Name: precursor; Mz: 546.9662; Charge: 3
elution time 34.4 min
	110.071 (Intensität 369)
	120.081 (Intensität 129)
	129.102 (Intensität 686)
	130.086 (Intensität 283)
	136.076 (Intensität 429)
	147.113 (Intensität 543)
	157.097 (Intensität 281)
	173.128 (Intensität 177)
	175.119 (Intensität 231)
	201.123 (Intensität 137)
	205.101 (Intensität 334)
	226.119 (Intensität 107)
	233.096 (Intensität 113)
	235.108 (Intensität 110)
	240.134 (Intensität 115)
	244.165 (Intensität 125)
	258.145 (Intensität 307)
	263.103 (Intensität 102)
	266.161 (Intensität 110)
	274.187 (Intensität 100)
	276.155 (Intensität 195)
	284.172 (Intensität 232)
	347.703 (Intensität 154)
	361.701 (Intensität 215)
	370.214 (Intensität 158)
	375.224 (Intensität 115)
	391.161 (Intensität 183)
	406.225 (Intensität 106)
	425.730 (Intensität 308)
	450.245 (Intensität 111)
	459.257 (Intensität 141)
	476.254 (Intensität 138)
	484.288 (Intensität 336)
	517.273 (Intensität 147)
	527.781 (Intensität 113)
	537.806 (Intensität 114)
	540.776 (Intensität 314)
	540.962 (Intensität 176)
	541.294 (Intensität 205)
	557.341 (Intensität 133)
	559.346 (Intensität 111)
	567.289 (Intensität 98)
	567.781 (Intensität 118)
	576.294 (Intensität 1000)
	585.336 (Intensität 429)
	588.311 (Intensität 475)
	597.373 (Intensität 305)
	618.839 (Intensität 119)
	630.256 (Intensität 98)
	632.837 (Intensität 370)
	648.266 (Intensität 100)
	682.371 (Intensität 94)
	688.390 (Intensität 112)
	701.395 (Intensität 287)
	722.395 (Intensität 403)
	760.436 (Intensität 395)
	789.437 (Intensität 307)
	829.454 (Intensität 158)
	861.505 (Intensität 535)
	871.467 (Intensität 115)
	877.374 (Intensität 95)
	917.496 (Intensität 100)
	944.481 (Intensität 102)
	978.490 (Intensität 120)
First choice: LRDTVHQTEALVEK (99%)
Molecular formula: C70H119N21O24
Theoretical neutral mass: 1637.8737 Da
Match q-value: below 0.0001
Organism: Sulfurospirillum multivorans
Measured neutral mass: 1637.877 Da
Residues the ladder does not order: L1-V5
Assignments:
110.07  imm H
129.10  y1-H2O+
130.09  y1-NH3+
147.11  y1+
173.13  TV-CO internal
201.12  TV internal
258.15  y2-H2O+
276.16  y2+
361.70  b6++
375.22  y3+
425.73  b7++
450.25  y8-H2O++
476.25  b8++
527.78  y9++
540.78  b9++
540.96  precursor-H2O+++
541.29  precursor-NH3+++
557.34  a5+
559.35  y5+
567.29  b10-H2O++
567.78  b10-NH3++
576.29  b10++
585.34  b5+
618.84  y11-H2O++
632.84  b11++
682.37  b12++
688.39  y6+
722.40  b6+
789.44  y7+
917.50  y8+
Further peaks fit a co-eluting peptide: DKDGMTTQYISLHK (3+, m/z 546.27): y2+ 284.17, y4+ 484.29, y5+ 597.37, b6+ 648.27, y6+ 760.44, b8+ 877.37

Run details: Organisms in this study: Sulfurospirillum multivorans and Sulfurospirillum cavolei NBRC 109482. Digestion of the proteins employed trypsin. Acquisition details: instrument Orbitrap Fusion, fragmentation HCD.